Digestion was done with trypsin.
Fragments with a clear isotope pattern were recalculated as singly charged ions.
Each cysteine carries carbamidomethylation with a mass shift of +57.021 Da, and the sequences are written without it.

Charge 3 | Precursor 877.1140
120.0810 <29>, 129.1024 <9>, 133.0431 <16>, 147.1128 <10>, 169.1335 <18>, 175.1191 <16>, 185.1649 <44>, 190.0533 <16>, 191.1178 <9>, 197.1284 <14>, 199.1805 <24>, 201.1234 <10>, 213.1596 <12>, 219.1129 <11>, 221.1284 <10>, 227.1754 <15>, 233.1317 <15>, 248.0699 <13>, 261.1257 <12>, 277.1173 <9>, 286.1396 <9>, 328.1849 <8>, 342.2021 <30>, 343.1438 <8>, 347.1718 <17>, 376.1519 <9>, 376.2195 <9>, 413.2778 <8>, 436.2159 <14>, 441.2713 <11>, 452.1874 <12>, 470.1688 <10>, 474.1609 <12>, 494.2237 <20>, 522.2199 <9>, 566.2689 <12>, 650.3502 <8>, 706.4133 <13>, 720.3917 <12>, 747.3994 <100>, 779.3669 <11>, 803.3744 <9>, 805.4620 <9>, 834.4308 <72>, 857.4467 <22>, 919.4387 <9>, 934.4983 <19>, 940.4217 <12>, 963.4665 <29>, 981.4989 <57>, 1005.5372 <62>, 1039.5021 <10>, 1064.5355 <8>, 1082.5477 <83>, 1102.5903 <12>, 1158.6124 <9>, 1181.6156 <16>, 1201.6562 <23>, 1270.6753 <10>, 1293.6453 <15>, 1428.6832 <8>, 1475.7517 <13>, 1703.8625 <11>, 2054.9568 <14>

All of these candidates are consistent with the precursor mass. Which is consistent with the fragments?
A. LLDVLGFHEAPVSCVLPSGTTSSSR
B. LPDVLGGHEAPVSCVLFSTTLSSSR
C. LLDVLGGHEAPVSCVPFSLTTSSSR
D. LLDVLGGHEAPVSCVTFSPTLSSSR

Option D: LLDVLGGHEAPVSCVTFSPTLSSSR. Matching the b and y ions to the spectrum gives 5 for A, 3 for B, 13 for C and 17 for D.

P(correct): 99%
Interpreted peaks:
- y(1), 175.1191
- y(4), 436.2159
- y(6), 650.3502
- y(7), 747.3994
- y(8), 834.4308
- y(9), 981.4989
- y(10), 1082.5477
- y(11), 1181.6156
- y(13), 1428.6832
- b(2), 227.1754
- b(3), 342.2021
- b(4), 441.2713
- b(8), 805.4620
- b(9), 934.4983
- b(10), 1005.5372
- b(11), 1102.5903
- b(12), 1201.6562
- y(10)-H2O, 1064.5355
- b(13)-H2O, 1270.6753
- a(2), 199.1805
- a(4), 413.2778
- PV-CO internal, 169.1335
- VL-CO internal, 185.1649
- PV internal, 197.1284
- VT internal, 201.1234
- VL internal, 213.1596
- SC internal, 248.0699
- SPT internal, 286.1396
- LDV internal, 328.1849
- immonium F, 120.0810
- immonium C(cam), 133.0431